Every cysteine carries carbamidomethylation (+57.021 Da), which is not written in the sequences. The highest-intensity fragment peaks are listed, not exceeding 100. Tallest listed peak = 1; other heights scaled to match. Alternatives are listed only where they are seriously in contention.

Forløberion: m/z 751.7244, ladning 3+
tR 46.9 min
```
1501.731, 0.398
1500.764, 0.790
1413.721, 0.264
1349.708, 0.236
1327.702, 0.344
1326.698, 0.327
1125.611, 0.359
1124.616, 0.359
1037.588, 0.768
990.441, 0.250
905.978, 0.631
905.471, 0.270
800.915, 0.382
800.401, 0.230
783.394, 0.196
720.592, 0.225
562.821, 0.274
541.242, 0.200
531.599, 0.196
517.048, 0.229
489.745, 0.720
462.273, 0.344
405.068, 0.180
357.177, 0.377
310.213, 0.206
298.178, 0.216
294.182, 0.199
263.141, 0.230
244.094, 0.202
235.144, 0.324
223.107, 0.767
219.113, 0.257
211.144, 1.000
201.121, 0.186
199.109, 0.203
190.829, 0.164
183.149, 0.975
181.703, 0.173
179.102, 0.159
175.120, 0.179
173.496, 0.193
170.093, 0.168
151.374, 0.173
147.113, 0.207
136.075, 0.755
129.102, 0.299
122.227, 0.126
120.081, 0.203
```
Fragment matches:
ion	m/z
y1	147.113
y2	294.182
y4	462.273
y9	1037.588
y10	1124.616
y10^2	562.821
y12	1326.698
y13	1413.721
y14	1500.764
y15^2	800.401
y17^2	905.471
b3	357.177
y1-H2O	129.102
a2	201.121
int. SPL	298.178
int. PLV	310.213
F immonium	120.081
y10 iso1	1125.611
y12 iso1	1327.702
Interpretation: LDQSPLVSSSDSPPRPQPAFK - 99%
Backbone bonds with an ion: 11 of 20
Precursor neutral mass: 2252.151 Da

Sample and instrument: Taxonomy: Homo sapiens. Sample conditions: strain: HCA2-hTert; material: primary fibroblasts; genotype: ATG5 knockout; treatment: heavy SILAC labeling (13C6 Arg, 13C6 Lys); time: 0 days of labeling; medium: SILAC MEM with 15% dialyzed FBS; setting: confluent quiescent culture. For these spectra the fragmentation method was HCD.